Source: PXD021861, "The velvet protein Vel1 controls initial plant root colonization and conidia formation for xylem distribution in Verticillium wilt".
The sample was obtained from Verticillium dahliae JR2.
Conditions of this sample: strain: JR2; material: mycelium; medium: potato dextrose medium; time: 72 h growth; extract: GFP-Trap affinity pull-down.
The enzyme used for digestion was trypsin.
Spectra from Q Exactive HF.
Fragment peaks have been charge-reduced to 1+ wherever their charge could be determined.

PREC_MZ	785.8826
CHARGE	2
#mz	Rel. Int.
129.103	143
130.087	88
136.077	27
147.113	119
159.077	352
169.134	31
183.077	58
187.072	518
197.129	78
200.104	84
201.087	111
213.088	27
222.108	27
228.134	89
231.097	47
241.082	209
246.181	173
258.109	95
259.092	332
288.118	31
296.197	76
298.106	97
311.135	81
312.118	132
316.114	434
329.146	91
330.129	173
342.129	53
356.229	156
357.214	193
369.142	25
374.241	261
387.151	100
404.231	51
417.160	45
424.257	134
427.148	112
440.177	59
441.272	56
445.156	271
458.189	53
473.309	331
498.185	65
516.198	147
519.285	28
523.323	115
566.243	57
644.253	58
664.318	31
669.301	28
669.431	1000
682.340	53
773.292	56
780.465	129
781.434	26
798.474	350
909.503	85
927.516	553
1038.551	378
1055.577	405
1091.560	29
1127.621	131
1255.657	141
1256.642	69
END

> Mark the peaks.
y1 +K 147.113; y2 +V 246.181; y3 +Q 374.241; y4 +V 473.309; y6 +PV 669.431; y7 +E 798.474; y8 +E 927.516; y9 +Q 1055.577; y11 +EA 1255.657; b2 +DA 187.072; b3 +E 316.114; b4 +E 445.156; b5 +A 516.198; b6 +Q 644.253; b7 +E 773.292; y1-18 129.103; y1-17 130.087; y3-18 356.229; y3-17 357.214; y7-18 780.465; y8-18 909.503; y9-17 1038.551; y9-18(2+) 519.285; b3-18 298.106; b4-18 427.148; b5-18 498.185; a2 159.077; a3 288.118; a4 417.160; internal PV-28 169.134; internal AE-18 183.077; internal PV 197.129; internal AQ 200.104; internal AE 201.087; internal VQ 228.134; internal EE-28 231.097; internal EE-18 241.082; internal QE 258.109; internal EE 259.092; internal PVV 296.197; internal EAQ-18 311.135; internal AEE-18 312.118; internal EAQ 329.146; internal AEE 330.129; internal QEE-18 369.142; internal QEE 387.151; internal PVVQ 424.257; internal EEAQ 458.189; internal PVVQV 523.323

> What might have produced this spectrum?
{"DAEEAQEEPVVQVK": "high"}

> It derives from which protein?
Uncharacterized protein (BJF96_g4774, A0A2J8C4G8), residues 391 to 404.

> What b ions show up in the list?
b2, b3, b4, b5, b6 and b7.